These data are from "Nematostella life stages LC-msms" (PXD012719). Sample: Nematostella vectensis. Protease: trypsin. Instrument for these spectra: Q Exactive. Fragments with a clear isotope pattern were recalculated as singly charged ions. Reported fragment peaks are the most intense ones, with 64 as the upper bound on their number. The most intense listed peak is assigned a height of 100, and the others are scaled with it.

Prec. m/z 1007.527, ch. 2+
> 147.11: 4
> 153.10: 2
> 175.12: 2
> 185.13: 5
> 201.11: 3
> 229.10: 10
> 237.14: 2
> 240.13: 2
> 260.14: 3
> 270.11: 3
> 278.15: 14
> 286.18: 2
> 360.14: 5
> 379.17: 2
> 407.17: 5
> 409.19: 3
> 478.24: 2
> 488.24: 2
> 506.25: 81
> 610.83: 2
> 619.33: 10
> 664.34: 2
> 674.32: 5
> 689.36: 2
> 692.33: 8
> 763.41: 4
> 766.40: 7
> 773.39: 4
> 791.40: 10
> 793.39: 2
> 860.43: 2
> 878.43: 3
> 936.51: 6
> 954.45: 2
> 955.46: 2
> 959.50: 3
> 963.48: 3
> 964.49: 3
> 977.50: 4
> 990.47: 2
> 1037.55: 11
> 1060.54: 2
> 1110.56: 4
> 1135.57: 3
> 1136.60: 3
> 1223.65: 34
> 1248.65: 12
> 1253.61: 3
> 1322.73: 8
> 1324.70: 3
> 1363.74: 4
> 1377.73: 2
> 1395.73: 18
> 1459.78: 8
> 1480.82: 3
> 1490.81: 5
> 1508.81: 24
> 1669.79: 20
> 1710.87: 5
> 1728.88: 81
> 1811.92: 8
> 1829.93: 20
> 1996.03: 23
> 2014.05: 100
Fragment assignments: 147.11: y1 | 278.15: y2 | 409.19: y3 | 506.25: y4 | 619.33: y5 | 766.40: y6 | 936.51: y8 | 1037.55: y9 | 1223.65: y11 | 1322.73: y12 | 1459.78: y13 | 1728.88: y16 | 1829.93: y17 | 185.13: b2 | 286.18: b3 | 692.33: b7 | 791.40: b8 | 878.43: b9 | 977.50: b10 | 1135.57: b12 | 1248.65: b13 | 1395.73: b14 | 1508.81: b15 | 260.14: y2-H2O | 488.24: y4-H2O | 1710.87: y16-H2O | 1811.92: y17-H2O | 674.32: b7-H2O | 773.39: b8-H2O | 959.50: b10-H2O | 1060.54: b11-H2O | 689.36: b14-H2O++ | 1490.81: b15-H2O | 664.34: a7 | 763.41: a8 | 1480.82: a15 | 2014.05: precursor | 201.11: internal PM-CO | 229.10: internal PM | 237.14: internal HV | 270.11: internal PGD | 360.14: internal PMM | 407.17: internal PGDH
Potential peptides:
- LATPGDHVSVTGIFLPMMK - secure
PTMs: none; Formula: C91H148N22O25S2; Monoisotopic mass: 2013.0427 Da; Share of listed intensity explained: 86%; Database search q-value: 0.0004; Source protein: DNA replication licensing factor MCM7 (MCM7, A7SEF9); Protein's organism: Nematostella vectensis; Order not fixed by the main ion series: L1-A2, P4-D6